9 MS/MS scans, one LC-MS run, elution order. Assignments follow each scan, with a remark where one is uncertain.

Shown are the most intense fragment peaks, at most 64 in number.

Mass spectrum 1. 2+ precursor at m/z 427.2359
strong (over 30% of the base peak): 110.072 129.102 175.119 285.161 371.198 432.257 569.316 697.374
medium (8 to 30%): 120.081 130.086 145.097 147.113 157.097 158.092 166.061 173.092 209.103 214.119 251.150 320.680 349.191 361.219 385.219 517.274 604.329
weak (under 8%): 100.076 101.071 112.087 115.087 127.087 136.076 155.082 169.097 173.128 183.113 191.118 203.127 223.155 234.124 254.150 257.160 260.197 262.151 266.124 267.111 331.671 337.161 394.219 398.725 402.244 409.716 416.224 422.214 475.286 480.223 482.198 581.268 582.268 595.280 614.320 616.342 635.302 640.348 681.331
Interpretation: GVGAHAVSR
Certainty: confident
Assigned peaks:
110.072  Imm-H
112.087  Imm-R-NH3
129.102  a2
157.097  b2
158.092  y1-NH3
175.119  y1
209.103  internal AH
214.119  b3
262.151  y2
266.124  internal GAH
320.680  y6²⁺
337.161  internal GAHA
349.191  y7²⁺
361.219  y3
394.219  a5
398.725  y8²⁺
422.214  b5
432.257  y4
569.316  y5
640.348  y6
697.374  y7

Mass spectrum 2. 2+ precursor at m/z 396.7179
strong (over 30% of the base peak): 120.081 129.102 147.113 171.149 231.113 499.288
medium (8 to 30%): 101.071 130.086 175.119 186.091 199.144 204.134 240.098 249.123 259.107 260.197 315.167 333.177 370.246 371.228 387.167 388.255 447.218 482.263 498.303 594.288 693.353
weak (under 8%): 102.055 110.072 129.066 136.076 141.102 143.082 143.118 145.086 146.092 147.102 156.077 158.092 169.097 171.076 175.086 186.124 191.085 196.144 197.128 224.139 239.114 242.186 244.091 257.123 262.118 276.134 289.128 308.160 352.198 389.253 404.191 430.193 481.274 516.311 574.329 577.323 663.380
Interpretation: VVFNEGK
Certainty: confident
Assigned peaks:
102.055  Imm-E
120.081  Imm-F
129.102  y1-H2O
130.086  y1-NH3
147.113  y1
171.149  a2
186.124  y2-H2O
199.144  b2
204.134  y2
315.167  y3-H2O
333.177  y3
430.193  y4-NH3
447.218  y4
594.288  y5
693.353  y6

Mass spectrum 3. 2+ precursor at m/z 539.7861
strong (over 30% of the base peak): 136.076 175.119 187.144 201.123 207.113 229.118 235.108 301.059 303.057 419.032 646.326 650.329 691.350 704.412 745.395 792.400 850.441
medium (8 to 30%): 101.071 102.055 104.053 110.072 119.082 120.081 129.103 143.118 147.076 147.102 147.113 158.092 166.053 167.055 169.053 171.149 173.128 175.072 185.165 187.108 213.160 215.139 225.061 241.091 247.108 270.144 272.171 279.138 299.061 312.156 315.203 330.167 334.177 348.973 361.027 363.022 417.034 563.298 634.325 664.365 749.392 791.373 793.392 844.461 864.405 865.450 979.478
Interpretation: VETVSGSIMR
Certainty: fairly confident
Assigned peaks:
102.055  Imm-E
104.053  Imm-M
158.092  y1-NH3
175.119  y1
201.123  a2
229.118  b2
312.156  b3-H2O
330.167  b3
563.298  y5
650.329  y6
749.392  y7
850.441  y8
979.478  y9

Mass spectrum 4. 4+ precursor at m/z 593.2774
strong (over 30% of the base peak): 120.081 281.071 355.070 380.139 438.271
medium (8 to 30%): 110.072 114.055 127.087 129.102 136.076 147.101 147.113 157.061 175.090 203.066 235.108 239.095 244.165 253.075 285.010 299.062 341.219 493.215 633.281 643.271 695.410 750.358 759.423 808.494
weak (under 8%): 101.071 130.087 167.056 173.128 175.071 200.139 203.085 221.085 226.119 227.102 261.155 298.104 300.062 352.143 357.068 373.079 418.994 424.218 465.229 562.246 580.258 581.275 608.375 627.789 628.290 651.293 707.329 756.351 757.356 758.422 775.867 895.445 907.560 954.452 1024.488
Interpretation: [+42.0106]-ASDFSTGLHGGHHETLEQYNK
Certainty: fairly confident
Assigned peaks:
101.071  Imm-Q
110.072  Imm-H
114.055  b1
120.081  Imm-F
129.102  y1-H2O
130.087  y1-NH3
136.076  Imm-Y
147.113  y1
261.155  y2
298.104  b3-H2O
424.218  y3
581.275  y9²⁺
895.445  y7
954.452  y17²⁺
1024.488  y8

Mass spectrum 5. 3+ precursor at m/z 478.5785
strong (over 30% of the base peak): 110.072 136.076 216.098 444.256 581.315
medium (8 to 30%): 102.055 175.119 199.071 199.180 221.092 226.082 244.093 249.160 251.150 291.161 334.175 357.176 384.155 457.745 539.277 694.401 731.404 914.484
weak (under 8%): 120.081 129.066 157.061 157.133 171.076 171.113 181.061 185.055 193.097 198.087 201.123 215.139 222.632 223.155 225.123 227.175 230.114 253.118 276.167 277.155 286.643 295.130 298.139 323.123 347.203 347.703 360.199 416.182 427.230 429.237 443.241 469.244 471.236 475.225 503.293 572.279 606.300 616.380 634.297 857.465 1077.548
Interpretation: NELYGYLHPATR
Certainty: confident
Assigned peaks:
102.055  Imm-E
110.072  Imm-H
136.076  Imm-Y
175.119  y1
193.097  internal YG-CO
216.098  a2
221.092  internal YG
222.632  y4²⁺
223.155  internal LH-CO
226.082  b2-H2O
244.093  b2
249.160  internal LY-CO
251.150  internal LH
276.167  y2
277.155  internal LY
291.161  y5²⁺
334.175  internal LYG
347.203  y3
347.703  y6²⁺
357.176  b3
384.155  internal YGY
427.230  y4-NH3
429.237  y7²⁺
444.256  y4
457.745  y8²⁺
471.236  internal GYLH
539.277  y9²⁺
581.315  y5
694.401  y6
857.465  y7
914.484  y8
1077.548  y9

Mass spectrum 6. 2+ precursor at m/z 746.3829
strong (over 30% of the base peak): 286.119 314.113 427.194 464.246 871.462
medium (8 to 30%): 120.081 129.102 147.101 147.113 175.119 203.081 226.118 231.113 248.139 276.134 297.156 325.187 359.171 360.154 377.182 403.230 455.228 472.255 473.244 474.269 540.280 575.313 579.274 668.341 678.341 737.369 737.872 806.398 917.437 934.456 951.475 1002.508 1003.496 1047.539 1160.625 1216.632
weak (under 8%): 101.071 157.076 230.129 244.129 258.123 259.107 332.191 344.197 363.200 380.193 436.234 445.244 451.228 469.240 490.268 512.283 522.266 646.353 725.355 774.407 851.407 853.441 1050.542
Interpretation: QFTLMPGAATAAGQK
Certainty: confident
Assigned peaks:
101.071  a1
120.081  Imm-F
129.102  y1-H2O
147.113  y1
226.118  internal PGA
244.129  internal AAT
248.139  a2
258.123  b2-H2O
259.107  b2-NH3
276.134  b2
297.156  internal PGAA
332.191  y3
359.171  b3-H2O
360.154  b3-NH3
377.182  b3
403.230  y4
436.234  y10²⁺
469.240  internal PGAATA
472.255  b4-H2O
473.244  b4-NH3
474.269  y5
490.268  b4
575.313  y6
646.353  y7
737.369  parent-H2O²⁺
737.872  parent-NH3²⁺
774.407  y9
853.441  y10-H2O
871.462  y10
1002.508  y11
1216.632  y13

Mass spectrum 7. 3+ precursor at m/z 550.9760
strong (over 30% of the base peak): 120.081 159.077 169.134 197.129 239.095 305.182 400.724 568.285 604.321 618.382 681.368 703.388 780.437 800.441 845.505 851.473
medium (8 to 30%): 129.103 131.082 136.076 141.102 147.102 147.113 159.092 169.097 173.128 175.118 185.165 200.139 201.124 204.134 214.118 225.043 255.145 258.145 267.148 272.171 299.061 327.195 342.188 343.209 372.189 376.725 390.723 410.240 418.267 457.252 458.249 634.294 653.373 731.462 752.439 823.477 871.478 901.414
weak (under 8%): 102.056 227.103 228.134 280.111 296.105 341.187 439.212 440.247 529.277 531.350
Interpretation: ANRPELVAPVFNAPR
Certainty: confident
Assigned peaks:
102.056  Imm-E
120.081  Imm-F
141.102  internal AP-CO
169.097  internal AP
169.134  internal PV-CO
175.118  y1
197.129  internal PV
227.103  internal PE
255.145  y2-NH3
272.171  y2
341.187  b6²⁺
342.188  b3
343.209  y3
390.723  b7²⁺
400.724  y7²⁺
457.252  y4
529.277  internal PVFNA
568.285  b5
604.321  y5
653.373  a6
681.368  b6
703.388  y6
752.439  a7
780.437  b7
800.441  y7
823.477  a8
851.473  b8
871.478  y8

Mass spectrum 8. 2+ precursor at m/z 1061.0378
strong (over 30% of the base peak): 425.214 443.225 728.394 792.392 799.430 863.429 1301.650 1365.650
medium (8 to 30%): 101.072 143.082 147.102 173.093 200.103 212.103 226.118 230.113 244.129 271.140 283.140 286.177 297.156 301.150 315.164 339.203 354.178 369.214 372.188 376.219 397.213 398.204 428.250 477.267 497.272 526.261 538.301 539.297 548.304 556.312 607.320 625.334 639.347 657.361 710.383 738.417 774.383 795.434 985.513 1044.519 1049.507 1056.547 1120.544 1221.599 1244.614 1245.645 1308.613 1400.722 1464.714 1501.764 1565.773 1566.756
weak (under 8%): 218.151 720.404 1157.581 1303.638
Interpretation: AAQTALTVGSTAWAPM[+15.9949]ATGTAK
Certainty: confident
Assigned peaks:
101.072  Imm-Q
143.082  b2
173.093  internal TA
200.103  internal AQ
212.103  internal QT-H2O
218.151  y2
226.118  internal VGS-H2O
230.113  internal QT
244.129  internal VGS
271.140  b3
283.140  internal AQT-H2O
286.177  internal TAL
301.150  internal AQT
354.178  b4-H2O
372.188  b4
376.219  y4
425.214  b5-H2O
443.225  b5
477.267  y5
538.301  b6-H2O
548.304  y6
556.312  b6
639.347  b7-H2O
657.361  b7
728.394  y8-CH4SO
738.417  b8-H2O
774.383  y8-H2O
792.392  y8
795.434  b9-H2O
799.430  y9-CH4SO
863.429  y9
985.513  y10-CH4SO
1049.507  y10
1056.547  y11-CH4SO
1120.544  y11
1221.599  y12
1301.650  y14-CH4SO
1365.650  y14
1400.722  y15-CH4SO
1464.714  y15
1501.764  y16-CH4SO
1565.773  y16

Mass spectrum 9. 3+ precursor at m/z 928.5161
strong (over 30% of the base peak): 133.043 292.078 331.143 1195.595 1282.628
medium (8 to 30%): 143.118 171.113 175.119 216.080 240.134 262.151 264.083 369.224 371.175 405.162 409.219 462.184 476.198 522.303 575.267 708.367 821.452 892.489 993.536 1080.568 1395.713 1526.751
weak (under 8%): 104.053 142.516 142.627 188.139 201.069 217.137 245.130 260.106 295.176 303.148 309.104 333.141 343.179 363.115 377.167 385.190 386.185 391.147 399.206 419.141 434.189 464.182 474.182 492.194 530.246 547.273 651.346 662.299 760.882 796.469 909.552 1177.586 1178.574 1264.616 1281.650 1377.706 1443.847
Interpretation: GALPPVEQKPGLTQTEDILNSILPPR
Certainty: tentative
Assigned peaks:
175.119  y1
369.224  y3
796.469  y7
909.552  y8
Likely also present: AVC[+57.0215]MISNSTAIGEIFSR (2+, m/z 928.46): b2 171.113, y2 262.151, b3 331.143, y3 409.219, b4 462.184, y4 522.303, b5 575.267, y5 651.346, b6 662.299, y6 708.367, y7 821.452, y8 892.489, y9 993.536, y10 1080.568, y12 1281.650

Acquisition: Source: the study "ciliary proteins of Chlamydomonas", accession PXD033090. This sample is of Chlamydomonas reinhardtii origin. Digestion was done with trypsin. For these measurements the instrument was Q Exactive HF and fragmentation was done by HCD.